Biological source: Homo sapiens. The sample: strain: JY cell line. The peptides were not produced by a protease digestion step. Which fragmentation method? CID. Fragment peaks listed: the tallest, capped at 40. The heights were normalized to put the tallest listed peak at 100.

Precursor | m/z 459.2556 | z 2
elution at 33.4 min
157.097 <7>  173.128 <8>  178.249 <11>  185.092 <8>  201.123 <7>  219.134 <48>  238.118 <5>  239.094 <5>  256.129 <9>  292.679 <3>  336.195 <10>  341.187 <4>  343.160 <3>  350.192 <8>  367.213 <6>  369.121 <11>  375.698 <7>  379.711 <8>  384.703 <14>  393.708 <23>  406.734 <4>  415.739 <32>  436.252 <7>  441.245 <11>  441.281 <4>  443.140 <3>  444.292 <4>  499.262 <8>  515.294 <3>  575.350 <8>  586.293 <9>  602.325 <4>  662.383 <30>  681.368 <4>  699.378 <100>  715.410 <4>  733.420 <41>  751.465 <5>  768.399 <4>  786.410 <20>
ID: SPASRSISL (almost certain, 99%)
Precursor mass error: -1.2 ppm
Intensity explained: 80%
Cleavages seen: 8 of 8
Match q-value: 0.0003
Source protein: CD70 antigen (CD70, P32970)
Location: 134-142
Residues whose order the peaks leave open: none
Fragment annotation:
- a2, 157.097
- b2, 185.092
- y2-H2O, 201.123
- y2, 219.134
- b3-H2O, 238.118
- b3, 256.129
- b7-H2O²⁺, 341.187
- b4, 343.160
- b7²⁺, 350.192
- y7²⁺, 367.213
- b8-H2O²⁺, 384.703
- b8²⁺, 393.708
- y8-H2O²⁺, 406.734
- y8²⁺, 415.739
- b5, 499.262
- y5, 575.350
- b6, 586.293
- y6, 662.383
- b7-H2O, 681.368
- b7, 699.378
- y7-H2O, 715.410
- y7, 733.420
- b8-H2O, 768.399
- b8, 786.410